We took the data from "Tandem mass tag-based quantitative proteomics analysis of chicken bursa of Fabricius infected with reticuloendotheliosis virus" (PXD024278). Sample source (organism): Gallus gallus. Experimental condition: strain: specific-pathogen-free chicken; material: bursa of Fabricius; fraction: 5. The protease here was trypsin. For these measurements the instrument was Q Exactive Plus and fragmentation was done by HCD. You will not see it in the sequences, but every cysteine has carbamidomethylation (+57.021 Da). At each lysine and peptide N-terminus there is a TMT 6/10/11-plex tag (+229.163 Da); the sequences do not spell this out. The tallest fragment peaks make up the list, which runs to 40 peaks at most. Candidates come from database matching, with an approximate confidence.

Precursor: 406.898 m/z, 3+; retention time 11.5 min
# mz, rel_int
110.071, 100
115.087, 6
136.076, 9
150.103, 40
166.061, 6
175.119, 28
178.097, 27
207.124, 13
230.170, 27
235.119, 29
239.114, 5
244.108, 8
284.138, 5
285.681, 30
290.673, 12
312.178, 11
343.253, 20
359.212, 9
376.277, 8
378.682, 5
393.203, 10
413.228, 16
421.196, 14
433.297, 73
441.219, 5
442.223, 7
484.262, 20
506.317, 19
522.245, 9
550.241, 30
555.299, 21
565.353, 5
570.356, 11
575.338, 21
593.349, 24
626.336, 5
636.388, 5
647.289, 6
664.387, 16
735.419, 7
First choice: LYSAAATHR
Certainty: near certain, 99%
Elemental formula: C51[13C]4H88N15[15N]O15
Calculated monoisotopic mass: 1217.6720 Da
Share of listed intensity explained: 50%
Protein match: Atlastin-1 (ATL1, A0A8V0Z3P1)
Protein positions: 541-549
Taxon: Gallus gallus
Residues the ladder does not order: none
Fragment annotation:
110.07 Imm-H
136.08 Imm-Y
175.12 y1
230.17 intact tag
239.11 internal TH
312.18 y2
343.25 b1
413.23 y3
484.26 y4
506.32 b2
555.30 y5
565.35 a3
575.34 b3-18
593.35 b3
626.34 y6
636.39 a4
664.39 b4
735.42 b5